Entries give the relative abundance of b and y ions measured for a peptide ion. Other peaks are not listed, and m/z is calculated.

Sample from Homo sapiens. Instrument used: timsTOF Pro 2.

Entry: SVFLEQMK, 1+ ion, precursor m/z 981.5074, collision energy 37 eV
406.212,852 y3
447.260,784 b4
576.303,650 b5
648.339,644 y5
704.361,295 b6
795.407,396 y6
835.402,999 b7

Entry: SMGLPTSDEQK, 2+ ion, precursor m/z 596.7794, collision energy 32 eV
219.080,112 b2
276.101,233 b3
389.185,106 b4
404.214,68 y3
519.241,113 y4
606.273,182 y5
707.321,175 y6
789.345,56 b8
804.373,999 y7
917.457,86 y8
974.479,350 y9

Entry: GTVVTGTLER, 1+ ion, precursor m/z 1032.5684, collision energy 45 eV
417.246,353 y3
515.282,745 b6
518.293,738 y4
616.330,653 b7
676.362,999 y6
729.414,353 b8
975.547,630 y9

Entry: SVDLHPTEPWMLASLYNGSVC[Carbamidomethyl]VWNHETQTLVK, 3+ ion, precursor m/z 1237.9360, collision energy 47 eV
460.313,999 y4
552.278,999 b5
581.780,657 b10++
757.875,990 y12++
818.462,361 y7
879.421,398 b8
936.457,740 y16++
955.521,564 y8
1069.564,721 y9
1162.553,638 b10
1255.643,592 y10
1447.673,537 b25++
1580.765,768 y27++

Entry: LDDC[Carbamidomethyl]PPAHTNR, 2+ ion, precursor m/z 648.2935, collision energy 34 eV
344.145,977 b3
390.210,673 y3
504.176,326 b4
527.268,65 y4
598.306,673 y5
695.358,890 y6
698.281,999 b6
792.411,739 y7
952.442,319 y8

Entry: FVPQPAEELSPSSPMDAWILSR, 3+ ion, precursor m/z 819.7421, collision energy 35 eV
472.255,304 b4
496.255,337 y8++
544.781,999 y9++
588.297,608 y10++
631.814,374 y11++
674.398,378 y5
680.340,888 y12++
723.856,498 y13++
745.436,169 y6
769.388,641 b7
860.462,403 y7
898.430,230 b8
993.485,579 y18++
1088.556,958 y9
1098.547,267 b10
1175.588,74 y10
1359.673,284 y12

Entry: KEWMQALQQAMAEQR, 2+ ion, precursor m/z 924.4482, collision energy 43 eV
303.178,604 y2
444.224,620 b3
503.257,411 y4
634.298,991 y5
774.360,354 b6
833.393,999 y7
961.452,798 y8
1015.503,620 b8
1074.536,467 y9
1145.573,564 y10
1273.632,403 y11